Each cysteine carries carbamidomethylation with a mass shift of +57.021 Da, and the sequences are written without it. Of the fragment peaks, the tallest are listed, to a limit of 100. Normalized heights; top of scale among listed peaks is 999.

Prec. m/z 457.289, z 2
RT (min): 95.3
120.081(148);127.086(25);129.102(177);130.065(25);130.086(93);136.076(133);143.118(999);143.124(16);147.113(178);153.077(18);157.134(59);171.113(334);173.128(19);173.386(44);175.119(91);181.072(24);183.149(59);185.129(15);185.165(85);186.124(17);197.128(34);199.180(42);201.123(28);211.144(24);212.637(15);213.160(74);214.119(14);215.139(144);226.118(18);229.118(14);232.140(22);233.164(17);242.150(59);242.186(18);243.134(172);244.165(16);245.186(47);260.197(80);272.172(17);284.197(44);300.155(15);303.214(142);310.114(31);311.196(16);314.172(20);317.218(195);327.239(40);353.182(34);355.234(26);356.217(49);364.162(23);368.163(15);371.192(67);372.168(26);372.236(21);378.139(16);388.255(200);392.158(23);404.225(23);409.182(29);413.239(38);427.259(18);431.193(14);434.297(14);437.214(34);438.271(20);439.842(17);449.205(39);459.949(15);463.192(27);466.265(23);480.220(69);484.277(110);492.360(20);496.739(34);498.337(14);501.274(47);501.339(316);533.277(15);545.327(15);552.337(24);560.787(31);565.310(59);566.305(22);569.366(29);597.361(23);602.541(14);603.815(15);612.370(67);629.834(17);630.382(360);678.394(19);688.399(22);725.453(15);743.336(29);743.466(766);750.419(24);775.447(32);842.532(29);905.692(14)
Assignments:
  147.113 y_1
  260.197 y_2
  317.218 y_3
  388.255 y_4
  501.339 y_5
  630.382 y_6
  743.466 y_7
  372.236 y_7++
  842.532 y_8
  171.113 b_2
  284.197 b_3
  413.239 b_4
  597.361 b_6
  129.102 y_1-H2O
  130.086 y_1-NH3
  242.186 y_2-H2O
  612.370 y_6-H2O
  725.453 y_7-H2O
  143.118 a_2
  569.366 a_6
  157.134 int LA-CO
  185.129 int LA
  185.165 int VL-CO
  213.160 int VL
  215.139 int LE-CO
  242.150 int LAG
  243.134 int LE
  314.172 int ELA
  355.234 int LAGL
  356.217 int LEL
  371.192 int ELAG
Possible sequences:
#1 AVLELAGLK (99%)
Mods: none
Explained intensity: 68%

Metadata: Digestion of the proteins employed trypsin. Setup: Orbitrap Fusion, HCD.